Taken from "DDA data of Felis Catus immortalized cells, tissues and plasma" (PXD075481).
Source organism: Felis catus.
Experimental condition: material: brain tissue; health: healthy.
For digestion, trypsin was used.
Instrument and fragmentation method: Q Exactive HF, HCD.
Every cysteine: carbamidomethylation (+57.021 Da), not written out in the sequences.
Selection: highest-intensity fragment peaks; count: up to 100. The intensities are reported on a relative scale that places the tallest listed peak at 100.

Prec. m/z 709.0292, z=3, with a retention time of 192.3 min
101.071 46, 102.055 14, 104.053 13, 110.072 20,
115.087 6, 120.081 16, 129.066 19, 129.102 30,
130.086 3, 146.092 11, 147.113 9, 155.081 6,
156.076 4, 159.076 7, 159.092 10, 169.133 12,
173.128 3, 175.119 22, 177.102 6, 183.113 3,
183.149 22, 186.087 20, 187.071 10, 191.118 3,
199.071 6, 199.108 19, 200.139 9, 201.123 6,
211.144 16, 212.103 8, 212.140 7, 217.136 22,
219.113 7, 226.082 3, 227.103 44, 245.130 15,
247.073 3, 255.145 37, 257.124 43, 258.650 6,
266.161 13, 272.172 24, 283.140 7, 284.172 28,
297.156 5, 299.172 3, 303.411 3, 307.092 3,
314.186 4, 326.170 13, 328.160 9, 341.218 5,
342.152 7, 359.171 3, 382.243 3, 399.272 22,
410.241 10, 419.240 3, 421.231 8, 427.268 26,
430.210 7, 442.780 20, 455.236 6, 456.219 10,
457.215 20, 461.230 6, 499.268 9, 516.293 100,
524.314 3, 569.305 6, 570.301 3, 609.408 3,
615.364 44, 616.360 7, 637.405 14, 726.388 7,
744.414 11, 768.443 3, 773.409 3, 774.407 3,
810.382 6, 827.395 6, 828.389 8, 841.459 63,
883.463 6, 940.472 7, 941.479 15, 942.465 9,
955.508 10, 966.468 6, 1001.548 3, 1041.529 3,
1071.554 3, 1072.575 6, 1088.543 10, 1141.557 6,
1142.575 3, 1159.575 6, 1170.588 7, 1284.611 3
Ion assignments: 175.119: y1 +R, 272.172: y2 +P, 419.240: y3 +F, 516.293: y4 +P, 258.650: y4^2, 615.364: y5 +V, 744.414: y6 +E, 841.459: y7 +P, 421.231: y7^2, 955.508: y8 +N, 1141.557: y10 +GE, 200.139: b2 +KA, 314.186: b3 +N, 427.268: b4 +I, 524.314: b5 +P, 637.405: b6 +I, 768.443: b7 +M, 883.463: b8 +D, 1041.529: b10 +TG, 1170.588: b11 +E, 1284.611: b12 +N, 255.145: y2-NH3, 499.268: y4-NH3, 726.388: y6-H2O, 183.113: b2-NH3, 297.156: b3-NH3, 410.241: b4-NH3, 399.272: a4, 609.408: a6, 299.172: ANI internal, 326.170: PEV internal, 457.215: PIMD internal, 102.055: imm(E), 104.053: imm(M), 120.081: imm(F)
Ranked matches:
- KANIPIMDTGENPEVPFPR | 0.99
Molecular formula: C94H149N25O29S; Protein: V-type proton ATPase subunit a (ATP6V0A1, A0ABI7X4V1); Protein positions: 74-92; Protein's organism: Felis catus